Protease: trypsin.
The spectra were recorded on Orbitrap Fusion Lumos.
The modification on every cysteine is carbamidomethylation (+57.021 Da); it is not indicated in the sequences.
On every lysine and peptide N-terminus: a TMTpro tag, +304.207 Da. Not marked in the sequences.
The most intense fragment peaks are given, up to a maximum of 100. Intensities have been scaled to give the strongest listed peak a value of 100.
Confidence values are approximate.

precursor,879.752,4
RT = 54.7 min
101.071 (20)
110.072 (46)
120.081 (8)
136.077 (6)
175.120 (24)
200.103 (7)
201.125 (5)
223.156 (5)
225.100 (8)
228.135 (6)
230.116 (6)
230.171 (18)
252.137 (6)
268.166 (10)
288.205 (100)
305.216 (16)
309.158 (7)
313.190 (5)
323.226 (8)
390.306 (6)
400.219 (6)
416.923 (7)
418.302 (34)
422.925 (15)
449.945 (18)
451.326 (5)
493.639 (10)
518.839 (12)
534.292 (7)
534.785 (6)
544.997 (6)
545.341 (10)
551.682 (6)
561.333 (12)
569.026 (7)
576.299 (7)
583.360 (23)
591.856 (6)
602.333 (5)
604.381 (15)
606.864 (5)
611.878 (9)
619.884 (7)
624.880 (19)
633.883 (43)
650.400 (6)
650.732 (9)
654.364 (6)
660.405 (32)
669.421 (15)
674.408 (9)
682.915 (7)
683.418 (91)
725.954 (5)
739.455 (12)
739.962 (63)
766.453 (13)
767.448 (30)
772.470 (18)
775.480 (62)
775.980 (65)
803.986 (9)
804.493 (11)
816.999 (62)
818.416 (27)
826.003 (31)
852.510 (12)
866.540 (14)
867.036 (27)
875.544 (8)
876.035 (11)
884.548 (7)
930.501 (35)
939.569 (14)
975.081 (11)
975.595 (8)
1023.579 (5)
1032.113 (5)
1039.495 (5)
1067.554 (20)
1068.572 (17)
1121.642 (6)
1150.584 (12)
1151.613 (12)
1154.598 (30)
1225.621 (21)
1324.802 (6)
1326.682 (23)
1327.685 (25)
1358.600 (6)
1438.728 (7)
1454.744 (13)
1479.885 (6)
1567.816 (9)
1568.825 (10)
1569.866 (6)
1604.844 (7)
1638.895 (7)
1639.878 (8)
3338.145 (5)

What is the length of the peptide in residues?
It has 27 residues.

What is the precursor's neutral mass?
By the relation M = (m/z − 1.00728) × 4, M is 3514.979 Da.

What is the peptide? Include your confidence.
LGKEETVLATVQALQTASHLSQQADLR (confidence 0.99)

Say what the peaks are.
- y1+ +R, 175.120
- y2+ +L, 288.205
- y5+ +QAD, 602.333
- y8+ +LSQ, 930.501
- y9+ +H, 1067.554
- y9++, 534.292
- y10+ +S, 1154.598
- y12+ +TA, 1326.682
- y13+ +Q, 1454.744
- y14+ +L, 1567.816
- b1+ +L, 418.302
- b4++ +GKE, 518.839
- b5++ +E, 583.360
- b6++ +T, 633.883
- b7++ +V, 683.418
- b8++ +L, 739.962
- b9++ +A, 775.480
- b10++ +T, 826.003
- b11++ +V, 875.544
- b12++ +Q, 939.569
- b13++ +A, 975.081
- b6-H2O++, 624.880
- b7-H2O++, 674.408
- b10-H2O++, 816.999
- b11-H2O++, 866.540
- a1+, 390.306
- int QA, 200.103
- int TV, 201.125
- int SH, 225.100
- int VQ, 228.135
- int QT, 230.116
- int QAL, 313.190
- int ATVQ, 400.219
- Imm-Q, 101.071
- Imm-H, 110.072
- cleaved tag, 305.216
- b9++ isotope, 775.980
- b11-H2O++ isotope, 867.036
- y12+ isotope, 1327.685
- y14+ isotope, 1568.825

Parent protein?
Dolichyl-diphosphooligosaccharide--protein glycosyltransferase subunit 2 (Rpn2, Q9DBG6), residues 152 to 178.

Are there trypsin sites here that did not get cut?
The sequence shows 1: after K3.